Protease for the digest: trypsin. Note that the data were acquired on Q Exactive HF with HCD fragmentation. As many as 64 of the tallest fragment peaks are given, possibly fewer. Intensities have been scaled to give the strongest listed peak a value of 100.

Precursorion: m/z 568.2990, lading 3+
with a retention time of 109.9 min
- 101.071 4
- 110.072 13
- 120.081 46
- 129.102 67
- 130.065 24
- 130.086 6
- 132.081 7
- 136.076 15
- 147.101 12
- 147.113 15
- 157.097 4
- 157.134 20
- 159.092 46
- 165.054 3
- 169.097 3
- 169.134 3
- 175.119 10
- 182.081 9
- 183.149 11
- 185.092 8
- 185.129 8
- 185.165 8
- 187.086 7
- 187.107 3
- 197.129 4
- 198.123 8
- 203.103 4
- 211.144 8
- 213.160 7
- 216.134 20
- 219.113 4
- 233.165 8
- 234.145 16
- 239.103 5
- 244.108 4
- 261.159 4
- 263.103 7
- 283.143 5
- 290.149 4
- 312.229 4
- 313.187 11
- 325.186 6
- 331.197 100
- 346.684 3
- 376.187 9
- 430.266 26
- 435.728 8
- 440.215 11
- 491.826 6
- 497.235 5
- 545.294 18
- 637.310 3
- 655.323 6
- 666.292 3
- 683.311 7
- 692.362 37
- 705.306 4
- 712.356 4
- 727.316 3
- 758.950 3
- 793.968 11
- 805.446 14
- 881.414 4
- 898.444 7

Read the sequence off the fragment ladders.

For the precursor at m/z 568.2990 in charge state 3+, the neutral mass is 1701.875 Da.

From a start of water plus a proton (19.018), the y ions read from the C-terminal end:
y1 147.113: +128.095 = K
y2 234.145: +87.032 = S
y3 331.197: +97.052 = P
y4 430.266: +99.069 = V
y5 545.294: +115.028 = D
y6 692.362: +147.068 = F
y7 805.446: +113.084 = L/I
From the end of the y ladder to the whole peptide (MH+): 897.44 = unidentified residues

b ions read from the N-terminal end; the starting point is a proton (1.007):
b2 216.134: +215.127 = a gap that fits K + S (order open)
b3 313.187: +97.053 = P
b(n) 712.356: +399.169 = unidentified residues
b(n) 898.444: +186.088 = W

These steps get as far as (215.127 Da)P(399.169 Da)WLFDVPSK, leaving the gaps open. Leu and Ile weigh the same, so both are written L.

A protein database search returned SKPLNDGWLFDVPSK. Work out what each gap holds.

The gap of 215.127 is SK, calculated 215.127.
The gap of 399.169 is LNDG, calculated 399.175.
Its calculated mass is 1701.873 Da, and the precursor gives 1701.875.

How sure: 99%
Assigned peaks: y1 147.113; y2 234.145; y3 331.197; y4 430.266; y5 545.294; y6 692.362; y6²⁺ 346.684; y7 805.446; b2 216.134; b3 313.187; b3²⁺ 157.097; b7 712.356; b8 898.444; b11²⁺ 637.310; y1-H2O 129.102; y1-NH3 130.086; b2-H2O 198.123; b8-NH3 881.414; VP-CO internal 169.134; PL-CO internal 183.149; PS internal 185.092; VP internal 197.129; PL internal 211.144; LF-CO internal 233.165; GW internal 244.108; LF internal 261.159; FD internal 263.103; PLN internal 325.186; LFD internal 376.187; PLND internal 440.215; PLNDG internal 497.235; PLNDGW internal 683.311; immonium F 120.081; immonium W 159.092